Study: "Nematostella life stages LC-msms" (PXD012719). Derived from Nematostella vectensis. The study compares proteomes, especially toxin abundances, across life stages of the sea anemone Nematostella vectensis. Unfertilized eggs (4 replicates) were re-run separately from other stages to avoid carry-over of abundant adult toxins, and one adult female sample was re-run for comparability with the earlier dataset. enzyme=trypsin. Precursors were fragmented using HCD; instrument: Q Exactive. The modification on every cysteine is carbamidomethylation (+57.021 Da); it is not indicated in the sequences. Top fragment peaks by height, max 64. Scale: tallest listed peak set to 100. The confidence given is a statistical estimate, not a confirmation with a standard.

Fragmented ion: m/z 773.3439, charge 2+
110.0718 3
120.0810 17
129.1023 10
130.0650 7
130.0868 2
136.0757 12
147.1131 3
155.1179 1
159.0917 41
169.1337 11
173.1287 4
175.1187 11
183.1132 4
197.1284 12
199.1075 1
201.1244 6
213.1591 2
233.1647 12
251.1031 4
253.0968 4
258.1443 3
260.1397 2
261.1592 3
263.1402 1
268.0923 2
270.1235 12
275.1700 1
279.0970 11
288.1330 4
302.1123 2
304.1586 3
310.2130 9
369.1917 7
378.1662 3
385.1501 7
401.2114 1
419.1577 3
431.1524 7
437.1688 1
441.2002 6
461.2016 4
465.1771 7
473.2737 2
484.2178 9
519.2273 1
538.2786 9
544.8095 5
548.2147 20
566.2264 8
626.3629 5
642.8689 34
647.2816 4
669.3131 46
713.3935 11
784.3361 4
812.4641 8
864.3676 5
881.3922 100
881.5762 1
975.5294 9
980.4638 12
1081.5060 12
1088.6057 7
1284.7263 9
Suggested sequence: YDWTVPDMPHER
Chance of being right: 0.99
Modified residues: none | Theoretical neutral mass: 1544.6718 Da | Mass error: +0.9 ppm | Bond coverage: 9 of 11
Fragment ions: immonium H 110.0718, immonium Y 136.0757, immonium W 159.0917, int(VP-CO) 169.1337, int(TV-CO) 173.1287, y1 175.1187, int(TV-H2O) 183.1132, int(VP) 197.1284, int(TV) 201.1244, a2 251.1031, int(WT-CO) 260.1397, int(WT-H2O) 270.1235, b2 279.0970, int(WT) 288.1330, int(DW) 302.1123, y2 304.1586, y7^2+ 441.2002, b3 465.1771, y4 538.2786, b4-H2O 548.2147, b4 566.2264, b5-H2O 647.2816, y5 669.3131, y6 784.3361, y7-NH3 864.3676, y7 881.3922, y8 980.4638, y9 1081.5060
Likely co-fragmented peptide: FIPVLYVSPKPER [z=2] - b2 261.1592, y3 401.2114, y5 626.3629, y6 713.3935, y7 812.4641, y8 975.5294, y9 1088.6057, y11 1284.7263